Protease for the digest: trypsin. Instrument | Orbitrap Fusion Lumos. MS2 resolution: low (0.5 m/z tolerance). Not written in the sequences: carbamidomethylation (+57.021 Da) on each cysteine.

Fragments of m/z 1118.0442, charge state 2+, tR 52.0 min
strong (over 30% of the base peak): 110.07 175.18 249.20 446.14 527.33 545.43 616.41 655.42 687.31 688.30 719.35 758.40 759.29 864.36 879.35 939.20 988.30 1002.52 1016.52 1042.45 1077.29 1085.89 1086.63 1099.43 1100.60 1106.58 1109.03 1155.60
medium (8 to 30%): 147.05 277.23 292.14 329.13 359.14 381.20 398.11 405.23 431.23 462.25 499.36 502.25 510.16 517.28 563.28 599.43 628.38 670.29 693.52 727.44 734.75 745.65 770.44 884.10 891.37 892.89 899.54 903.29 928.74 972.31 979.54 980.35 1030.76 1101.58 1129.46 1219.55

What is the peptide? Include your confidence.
{"IYQSTTNAHINTGDGVGM[Oxidation]ALR": "99%"}

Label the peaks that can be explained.
110.07 = H immonium; 175.18 = y(1); 249.20 = a(2); 277.23 = b(2); 359.14 = y(3); 405.23 = b(3); 563.28 = y(5); 719.35 = y(7); 879.35 = b(8); 891.37 = y(9); 939.20 = b(18)++; 1016.52 = b(9); 1106.58 = y(11); 1109.03 = p-H2O++; 1129.46 = b(10); 1219.55 = y(12)